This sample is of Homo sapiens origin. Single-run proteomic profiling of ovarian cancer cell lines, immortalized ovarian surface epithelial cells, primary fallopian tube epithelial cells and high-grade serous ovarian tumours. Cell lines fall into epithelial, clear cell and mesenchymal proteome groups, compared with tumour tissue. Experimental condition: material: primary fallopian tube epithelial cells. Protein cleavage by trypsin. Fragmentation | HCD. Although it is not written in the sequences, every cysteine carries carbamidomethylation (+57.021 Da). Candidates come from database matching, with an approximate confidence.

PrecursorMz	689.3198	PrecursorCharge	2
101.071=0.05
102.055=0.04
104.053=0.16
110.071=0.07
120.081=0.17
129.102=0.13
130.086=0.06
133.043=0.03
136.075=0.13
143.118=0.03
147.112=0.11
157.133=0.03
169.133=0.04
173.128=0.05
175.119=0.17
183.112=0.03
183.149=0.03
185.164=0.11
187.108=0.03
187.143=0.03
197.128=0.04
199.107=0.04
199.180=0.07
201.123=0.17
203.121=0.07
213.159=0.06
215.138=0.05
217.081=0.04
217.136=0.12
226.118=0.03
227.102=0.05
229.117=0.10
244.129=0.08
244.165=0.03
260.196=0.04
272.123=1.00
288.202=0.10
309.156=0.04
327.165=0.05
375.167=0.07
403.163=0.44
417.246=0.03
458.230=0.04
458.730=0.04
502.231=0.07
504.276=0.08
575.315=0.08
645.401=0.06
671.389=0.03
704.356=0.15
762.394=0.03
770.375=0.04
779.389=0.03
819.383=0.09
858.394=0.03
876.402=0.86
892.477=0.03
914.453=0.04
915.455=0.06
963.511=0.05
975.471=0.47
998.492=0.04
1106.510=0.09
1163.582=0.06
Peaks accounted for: 175.119 -> y1; 288.202 -> y2; 417.246 -> y3; 504.276 -> y4; 575.315 -> y5; 704.356 -> y6; 819.383 -> y7; 876.402 -> y8; 975.471 -> y9; 1106.510 -> y10; 272.123 -> b2; 403.163 -> b3; 502.231 -> b4; 858.394 -> y8-18; 244.129 -> a2; 375.167 -> a3; 217.081 -> int(SE); 102.055 -> immonium E; 104.053 -> immonium M
Possible sequences:
  [+43.0058]-DLMVGDEASELR	99%
Modifications: carbamylation on the N-terminus
Explained intensity: 61%
Bond coverage: 10 of 11
Source protein: Actin-related protein 2 (ACTR2, P61160)
Residues: 54-65